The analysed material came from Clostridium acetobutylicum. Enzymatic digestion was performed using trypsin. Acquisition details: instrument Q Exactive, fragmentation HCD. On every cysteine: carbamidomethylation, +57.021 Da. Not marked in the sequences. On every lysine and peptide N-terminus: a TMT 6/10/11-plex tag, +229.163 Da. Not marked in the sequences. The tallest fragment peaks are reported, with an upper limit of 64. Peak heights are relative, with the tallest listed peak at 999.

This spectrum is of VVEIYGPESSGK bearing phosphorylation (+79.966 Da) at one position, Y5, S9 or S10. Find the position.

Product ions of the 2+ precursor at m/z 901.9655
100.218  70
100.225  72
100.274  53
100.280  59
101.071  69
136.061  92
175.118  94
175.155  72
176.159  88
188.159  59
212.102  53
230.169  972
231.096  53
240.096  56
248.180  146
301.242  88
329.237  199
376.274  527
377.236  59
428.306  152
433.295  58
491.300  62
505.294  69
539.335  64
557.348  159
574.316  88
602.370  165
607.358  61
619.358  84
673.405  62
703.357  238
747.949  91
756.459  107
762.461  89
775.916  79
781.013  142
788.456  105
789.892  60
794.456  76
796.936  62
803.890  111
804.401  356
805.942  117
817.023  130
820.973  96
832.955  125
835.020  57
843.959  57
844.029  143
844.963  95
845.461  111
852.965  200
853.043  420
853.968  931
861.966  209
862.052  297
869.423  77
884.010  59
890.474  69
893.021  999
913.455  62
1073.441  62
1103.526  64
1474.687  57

Modification site Y5, peptide VVEIY[+79.9663]GPESSGK. Y5 accounts for y4 at 607.358, y7 at 890.474 and b5 at 913.455, which S9 cannot do. The signal assigned to y4 at 607.358, y7 at 890.474 and b5 at 913.455 is compatible with Y5 and not with S10.

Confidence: fairly confident, 90%
What each peak is:
tag ion 230.17
a1 301.24
b1 329.24
y1 376.27
b2 428.31
y2 433.30
b3-H2O 539.34
b3 557.35
y4 607.36
y7 890.47
b5 913.46
y11 1474.69